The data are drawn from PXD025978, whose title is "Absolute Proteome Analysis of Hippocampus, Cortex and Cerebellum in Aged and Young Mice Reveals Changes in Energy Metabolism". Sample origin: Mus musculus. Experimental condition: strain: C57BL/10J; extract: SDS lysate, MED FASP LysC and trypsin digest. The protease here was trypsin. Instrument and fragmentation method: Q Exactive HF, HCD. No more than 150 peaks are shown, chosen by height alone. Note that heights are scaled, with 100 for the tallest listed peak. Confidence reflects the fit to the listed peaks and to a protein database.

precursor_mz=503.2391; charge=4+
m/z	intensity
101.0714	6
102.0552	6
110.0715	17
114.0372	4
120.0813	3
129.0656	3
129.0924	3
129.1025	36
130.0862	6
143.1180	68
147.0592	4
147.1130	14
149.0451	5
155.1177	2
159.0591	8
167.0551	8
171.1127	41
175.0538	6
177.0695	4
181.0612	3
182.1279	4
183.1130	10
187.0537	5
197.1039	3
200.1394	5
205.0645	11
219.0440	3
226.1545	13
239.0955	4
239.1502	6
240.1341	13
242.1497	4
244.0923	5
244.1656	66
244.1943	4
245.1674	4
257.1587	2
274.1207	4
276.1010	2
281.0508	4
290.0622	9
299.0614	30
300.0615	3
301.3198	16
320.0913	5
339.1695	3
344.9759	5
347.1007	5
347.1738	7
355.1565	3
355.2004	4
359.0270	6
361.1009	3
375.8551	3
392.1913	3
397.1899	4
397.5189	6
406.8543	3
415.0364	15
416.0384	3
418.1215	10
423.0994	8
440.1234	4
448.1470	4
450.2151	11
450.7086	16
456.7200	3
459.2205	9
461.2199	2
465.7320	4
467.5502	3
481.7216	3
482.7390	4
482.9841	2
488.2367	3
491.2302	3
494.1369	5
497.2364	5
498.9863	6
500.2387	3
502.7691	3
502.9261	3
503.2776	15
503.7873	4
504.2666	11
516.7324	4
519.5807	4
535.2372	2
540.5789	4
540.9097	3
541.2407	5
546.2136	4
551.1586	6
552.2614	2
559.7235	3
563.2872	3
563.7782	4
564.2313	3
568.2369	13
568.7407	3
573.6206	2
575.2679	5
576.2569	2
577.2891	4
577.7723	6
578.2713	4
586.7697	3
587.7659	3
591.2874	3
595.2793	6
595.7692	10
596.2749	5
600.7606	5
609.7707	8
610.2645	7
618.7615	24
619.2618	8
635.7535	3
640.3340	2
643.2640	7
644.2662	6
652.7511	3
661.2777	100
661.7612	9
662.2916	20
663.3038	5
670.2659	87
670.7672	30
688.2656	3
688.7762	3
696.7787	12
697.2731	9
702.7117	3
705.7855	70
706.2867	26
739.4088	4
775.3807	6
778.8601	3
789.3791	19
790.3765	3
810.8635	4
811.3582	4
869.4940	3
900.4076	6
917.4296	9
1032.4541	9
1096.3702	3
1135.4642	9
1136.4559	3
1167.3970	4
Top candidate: QVEVRM(ox)HDSHLSSDEPK (90%)
Modifications: oxidation on M6
Theoretical neutral mass: 2008.9273 Da
Explained intensity: 20%
Backbone bonds with an ion: 8 of 16
Protein: Excitatory amino acid transporter 2 (Slc1a2, P43006)
Residues: 13-29
Protein's organism: Mus musculus
Measured neutral mass: 2008.927 Da
Assignments: 101.0714 [a1], 102.0552 [imm(E)], 110.0715 [imm(H)], 129.1025 [y1-H2O], 130.0862 [y1-NH3], 147.1130 [y1], 200.1394 [a2], 226.1545 [y2-H2O], 244.1656 [y2], 245.1674 [y2 M+1], 339.1695 [b3-H2O], 355.2004 [y3-H2O], 450.2151 [b11+++], 456.7200 [y8++], 488.2367 [y4], 491.2302 [y9-H2O++], 497.2364 [b8-H2O++], 498.9863 [parent-NH3++++], 500.2387 [y9++], 541.2407 [b9-NH3++], 575.2679 [y5], 609.7707 [b10-NH3++], 662.2916 [y6], 775.3807 [y7], 810.8635 [b14-NH3++], 811.3582 [b14-NH3++ M+1]
Probably mixed in: VACTCDQKPCNCPK/3 at m/z 503.88, with 171.1127 [b2], 274.1207 [b3], 347.1738 [y3], 461.2199 [y4], 661.2777 [y6], 789.3791 [y7], 917.4296 [y8], 1032.4541 [y9], 1135.4642 [y10]